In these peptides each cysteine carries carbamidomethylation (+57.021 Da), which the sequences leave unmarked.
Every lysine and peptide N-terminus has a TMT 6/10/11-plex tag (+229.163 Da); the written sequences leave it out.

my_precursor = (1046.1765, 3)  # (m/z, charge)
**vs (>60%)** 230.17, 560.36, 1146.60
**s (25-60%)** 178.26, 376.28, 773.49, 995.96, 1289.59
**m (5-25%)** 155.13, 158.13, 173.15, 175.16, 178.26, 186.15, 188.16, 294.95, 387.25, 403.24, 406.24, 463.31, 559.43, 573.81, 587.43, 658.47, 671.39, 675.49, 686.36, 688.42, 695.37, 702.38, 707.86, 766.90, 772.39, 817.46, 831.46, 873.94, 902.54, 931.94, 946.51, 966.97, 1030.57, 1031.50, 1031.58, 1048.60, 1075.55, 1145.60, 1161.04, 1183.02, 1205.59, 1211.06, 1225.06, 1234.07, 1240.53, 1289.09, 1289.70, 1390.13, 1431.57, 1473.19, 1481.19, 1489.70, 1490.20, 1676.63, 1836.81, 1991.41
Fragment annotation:
intact tag 230.17
y1 376.28
b3++ 387.25
y2 463.31
a1 559.43
y3 560.36
b6++ 573.81
b1 587.43
b2 658.47
y4-NH3 671.39
y4 688.42
b8-NH3++ 707.86
b9-NH3++ 772.39
b3 773.49
y5 817.46
b10++ 873.94
b4 902.54
y6 946.51
b12++ 966.97
y14++ 995.96
b13++ 1031.50
b5 1031.58
y7 1075.55
b6 1146.60
b16++ 1225.06
b17++ 1289.09
b17++ isotope 1289.59
Assignment: KADEEDEREWGEEEEEQPSK (high)
Chemical formula: C124[13C]12H209N30[15N]3O51; Calculated mass: 3135.5089 Da; Precursor mass error: -0.4 ppm; Share of listed intensity explained: 64%; Residues whose order the peaks leave open: E7-W10, G11-E12

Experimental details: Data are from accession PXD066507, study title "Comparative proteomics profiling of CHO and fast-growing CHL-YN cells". Material from Cricetulus griseus was analysed. The sample: tmt channels: CHO-K1-IgG cells, CHL-YN-IgG cells, lung tissue (triplicates); fraction: 23. The proteins were cleaved with trypsin. How were the spectra acquired? On Orbitrap Fusion Lumos, using HCD.